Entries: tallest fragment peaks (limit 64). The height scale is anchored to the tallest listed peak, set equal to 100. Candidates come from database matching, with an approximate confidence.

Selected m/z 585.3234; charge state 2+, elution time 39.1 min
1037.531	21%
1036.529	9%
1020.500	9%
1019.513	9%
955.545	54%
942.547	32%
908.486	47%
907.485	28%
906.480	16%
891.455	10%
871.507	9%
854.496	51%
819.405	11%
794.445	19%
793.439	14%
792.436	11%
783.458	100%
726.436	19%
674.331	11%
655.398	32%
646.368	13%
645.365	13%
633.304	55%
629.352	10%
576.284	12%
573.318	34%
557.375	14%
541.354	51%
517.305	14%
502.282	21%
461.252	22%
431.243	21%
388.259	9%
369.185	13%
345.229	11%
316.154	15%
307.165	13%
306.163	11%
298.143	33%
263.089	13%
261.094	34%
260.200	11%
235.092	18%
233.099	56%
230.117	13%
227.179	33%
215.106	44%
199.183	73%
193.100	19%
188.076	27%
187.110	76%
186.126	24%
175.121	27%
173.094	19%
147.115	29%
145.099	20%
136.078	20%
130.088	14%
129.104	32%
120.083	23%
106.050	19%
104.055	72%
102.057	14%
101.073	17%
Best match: N(deam)VTAGANPVGIR, probability 95%
Calculated monoisotopic mass: 1168.6200 Da
Intensity explained: 33%
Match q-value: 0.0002
Peak labels: y1 175.121, a2 187.110, b2 215.106, int. TAG 230.117, b3-H2O 298.143, b3 316.154, y3 345.229, b4-H2O 369.185, y5 541.354, y6 655.398, y7 726.436, y8 783.458, y9 854.496, y10 955.545

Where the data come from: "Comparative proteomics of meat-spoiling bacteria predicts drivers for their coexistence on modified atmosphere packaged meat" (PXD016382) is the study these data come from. Recorded for this sample: material: bacterial cells; medium: meat simulation medium; time: exponential growth phase. The proteins had been digested by trypsin. MS instrument: Q Exactive HF-X | fragmentation: HCD.